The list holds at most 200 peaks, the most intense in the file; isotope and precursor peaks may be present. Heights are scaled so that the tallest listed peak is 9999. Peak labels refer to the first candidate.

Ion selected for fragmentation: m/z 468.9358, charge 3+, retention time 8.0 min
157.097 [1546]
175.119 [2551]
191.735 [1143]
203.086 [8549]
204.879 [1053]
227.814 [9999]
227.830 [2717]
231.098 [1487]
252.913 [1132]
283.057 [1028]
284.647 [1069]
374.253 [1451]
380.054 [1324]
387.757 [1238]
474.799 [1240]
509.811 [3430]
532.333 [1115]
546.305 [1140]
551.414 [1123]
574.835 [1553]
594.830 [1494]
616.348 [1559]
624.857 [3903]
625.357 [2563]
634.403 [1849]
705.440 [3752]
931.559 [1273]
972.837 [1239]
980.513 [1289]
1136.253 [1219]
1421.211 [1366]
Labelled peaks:
y(1): 175.12
y(3): 374.25
y(5): 634.40
y(6): 705.44
y(9) 2+: 509.81
y(11) 2+: 624.86
b(2): 157.10
y(11)-NH3 2+: 616.35
y(11) 2+ isotope: 625.36
Best hit: GVTEANKAFLAKR (confident, 99%)
Mods: none | Theoretical neutral mass: 1403.7885 Da | Mass error: -2.1 ppm | Share of listed intensity explained: 34% | Bond coverage: 6 of 12 | Stretches of unproven order: G1-V2, T3-E4, A5-K7, F9-L10, A11-K12

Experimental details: Protein digestion was performed with trypsin. Instrument used: Orbitrap Exploris 240.